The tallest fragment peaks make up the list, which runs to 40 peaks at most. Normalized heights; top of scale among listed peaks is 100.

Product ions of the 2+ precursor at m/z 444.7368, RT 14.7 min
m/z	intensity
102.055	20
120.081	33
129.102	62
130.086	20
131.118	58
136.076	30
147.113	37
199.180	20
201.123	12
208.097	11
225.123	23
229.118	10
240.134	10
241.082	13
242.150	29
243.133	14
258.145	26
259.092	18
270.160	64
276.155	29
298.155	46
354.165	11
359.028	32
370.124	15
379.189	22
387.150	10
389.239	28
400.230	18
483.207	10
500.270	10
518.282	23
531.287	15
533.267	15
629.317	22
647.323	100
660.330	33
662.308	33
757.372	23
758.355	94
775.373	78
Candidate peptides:
- LQEELEK, 70%
- IQEELEK, 20%
- LQEEIEK, 5%
These differ only by I and L, which have the same mass.
Precursor neutral mass: 887.459 Da
Peaks accounted for, assuming the first: {"y1": 147.113, "y2": 276.155, "y3": 389.239, "y4": 518.282, "y5": 647.323, "b2": 242.150, "y1-H2O": 129.102, "y1-NH3": 130.086, "y2-H2O": 258.145, "y4-H2O": 500.270, "y5-H2O": 629.317, "y6-H2O": 757.372, "y6-NH3": 758.355, "y6-H2O++": 379.189, "b2-NH3": 225.123, "b3-NH3": 354.165, "b4-NH3": 483.207, "int(EE-H2O)": 241.082, "int(EL)": 243.133, "int(EE)": 259.092, "int(QEE)": 387.150, "immonium E": 102.055}

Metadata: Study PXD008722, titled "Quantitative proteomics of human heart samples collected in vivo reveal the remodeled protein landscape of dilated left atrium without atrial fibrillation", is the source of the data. Source organism: Homo sapiens. Cleavage enzyme: trypsin. Spectra were acquired by HCD fragmentation; the instrument was Q Exactive.